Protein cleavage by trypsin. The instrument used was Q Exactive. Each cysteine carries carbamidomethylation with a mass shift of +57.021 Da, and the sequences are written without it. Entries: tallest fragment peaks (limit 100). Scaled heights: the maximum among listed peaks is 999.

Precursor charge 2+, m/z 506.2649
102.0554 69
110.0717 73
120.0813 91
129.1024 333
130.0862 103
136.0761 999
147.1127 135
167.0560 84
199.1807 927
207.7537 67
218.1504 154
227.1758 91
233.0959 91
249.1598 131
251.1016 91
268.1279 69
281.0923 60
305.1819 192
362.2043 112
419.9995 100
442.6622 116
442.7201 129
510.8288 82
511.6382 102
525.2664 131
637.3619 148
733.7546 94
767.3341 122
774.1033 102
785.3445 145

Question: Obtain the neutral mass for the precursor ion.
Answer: 1010.515 Da, from (m/z − 1.00728) × 2.

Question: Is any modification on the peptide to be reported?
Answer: Modifications to report: none.

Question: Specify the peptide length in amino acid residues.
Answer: Residues: 9.

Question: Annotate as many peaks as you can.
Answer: {"147.1127": "y1 +K", "218.1504": "y2 +A", "305.1819": "y3 +S", "362.2043": "y4 +G", "525.2664": "y5 +Y", "785.3445": "y7 +EM", "227.1758": "b2 +LI", "129.1024": "y1-H2O", "130.0862": "y1-NH3", "767.3341": "y7-H2O", "199.1807": "a2", "102.0554": "imm. E", "136.0761": "imm. Y"}

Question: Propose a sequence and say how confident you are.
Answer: LIEMYGSAK
How sure: almost certain, 99%

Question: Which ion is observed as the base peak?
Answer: What appears at m/z 136.0761 is imm. Y, namely the immonium ion of tyrosine.

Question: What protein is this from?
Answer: DUF3798 domain-containing protein (HMPREF9195_00036, A0AA87NW78, Treponema medium), residues 68 to 76.